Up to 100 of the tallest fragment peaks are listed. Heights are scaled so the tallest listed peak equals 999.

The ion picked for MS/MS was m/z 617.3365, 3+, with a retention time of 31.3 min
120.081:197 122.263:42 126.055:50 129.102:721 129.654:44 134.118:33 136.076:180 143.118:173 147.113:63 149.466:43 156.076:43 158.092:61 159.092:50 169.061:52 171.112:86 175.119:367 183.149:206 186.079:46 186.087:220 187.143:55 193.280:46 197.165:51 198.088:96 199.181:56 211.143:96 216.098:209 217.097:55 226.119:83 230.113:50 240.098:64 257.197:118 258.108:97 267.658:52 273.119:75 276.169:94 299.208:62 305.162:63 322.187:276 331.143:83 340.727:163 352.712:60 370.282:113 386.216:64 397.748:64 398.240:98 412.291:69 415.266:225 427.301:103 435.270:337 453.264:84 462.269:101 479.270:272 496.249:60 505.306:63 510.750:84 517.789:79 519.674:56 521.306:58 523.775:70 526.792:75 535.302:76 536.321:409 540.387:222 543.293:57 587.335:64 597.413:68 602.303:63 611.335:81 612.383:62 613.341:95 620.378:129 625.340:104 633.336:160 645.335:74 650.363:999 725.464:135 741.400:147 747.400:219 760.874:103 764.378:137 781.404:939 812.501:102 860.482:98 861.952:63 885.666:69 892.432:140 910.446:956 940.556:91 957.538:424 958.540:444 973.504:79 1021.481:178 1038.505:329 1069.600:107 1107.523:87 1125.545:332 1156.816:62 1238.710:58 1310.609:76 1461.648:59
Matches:
1. KKLGIGQSQEMNTLFR (99%)
Calculated monoisotopic mass: 1848.9880 Da
Mass error: -0.2 ppm
Backbone bonds with an ion: 14 of 15
Measured neutral mass: 1848.988 Da
Stretches of unproven order: none
Fragment annotation: {"175.119": "y1", "322.187": "y2", "435.270": "y3", "536.321": "y4", "650.363": "y5", "781.404": "y6", "910.446": "y7", "1038.505": "y8", "1125.545": "y9", "1310.609": "y11", "257.197": "b2", "129.102": "b2++", "370.282": "b3", "427.301": "b4", "540.387": "b5", "597.413": "b6", "299.208": "b6++", "725.464": "b7", "812.501": "b8", "940.556": "b9", "1069.600": "b10", "535.302": "b10++", "158.092": "y1-NH3", "305.162": "y2-NH3", "633.336": "y5-NH3", "764.378": "y6-NH3", "892.432": "y7-H2O", "1021.481": "y8-NH3", "510.750": "y8-H2O++", "1107.523": "y9-H2O", "397.748": "b8-H2O++", "398.240": "b8-NH3++", "462.269": "b9-NH3++", "526.792": "b10-NH3++", "611.335": "p-H2O+++", "143.118": "internal LG-CO", "171.112": "internal LG", "186.087": "internal GQ", "198.088": "internal QS-H2O", "216.098": "internal QS", "230.113": "internal QE-CO", "240.098": "internal QE-H2O", "258.108": "internal QE", "273.119": "internal GQS", "412.291": "internal KLGI", "120.081": "F immonium"}

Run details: The peptides come from proteins digested with trypsin. Acquisition instrument: Orbitrap Fusion.